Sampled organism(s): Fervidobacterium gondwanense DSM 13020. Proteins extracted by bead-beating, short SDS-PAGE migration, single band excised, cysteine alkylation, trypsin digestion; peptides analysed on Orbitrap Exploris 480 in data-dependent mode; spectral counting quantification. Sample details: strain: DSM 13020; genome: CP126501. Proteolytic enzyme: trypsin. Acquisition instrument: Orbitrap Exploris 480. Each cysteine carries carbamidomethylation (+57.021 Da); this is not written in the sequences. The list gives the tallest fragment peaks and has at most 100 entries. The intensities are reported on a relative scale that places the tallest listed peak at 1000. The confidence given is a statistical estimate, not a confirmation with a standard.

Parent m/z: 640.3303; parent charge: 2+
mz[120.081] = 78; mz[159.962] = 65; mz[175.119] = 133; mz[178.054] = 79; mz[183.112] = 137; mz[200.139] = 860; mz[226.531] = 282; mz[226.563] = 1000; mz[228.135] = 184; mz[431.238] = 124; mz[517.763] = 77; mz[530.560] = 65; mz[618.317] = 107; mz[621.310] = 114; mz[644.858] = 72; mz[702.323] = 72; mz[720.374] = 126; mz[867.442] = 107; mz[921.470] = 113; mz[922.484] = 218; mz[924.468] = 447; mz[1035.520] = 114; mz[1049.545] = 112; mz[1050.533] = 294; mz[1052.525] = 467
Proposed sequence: NIQGFVW(+3.99)QGAR [90%]
Modified residues: oxidation to kynurenine on W7; Elemental formula: C57H86N18O16; Calculated monoisotopic mass: 1278.6469 Da; Mass error: -0.7 ppm; Bonds covered: 7 of 10; Protein: Carbohydrate ABC transporter substrate-binding protein, CUT1 family (SAMN02745226_00049, A0A1M7RR52); Position in protein: 173-183; Protein's organism: Fervidobacterium gondwanense; Measured neutral mass: 1278.646 Da
Marked peaks: 175.119 -> y1 | 431.238 -> y4 | 621.310 -> y5 | 720.374 -> y6 | 867.442 -> y7 | 924.468 -> y8 | 1052.525 -> y9 | 228.135 -> b2 | 1035.520 -> y9-NH3 | 200.139 -> a2 | 120.081 -> imm(F)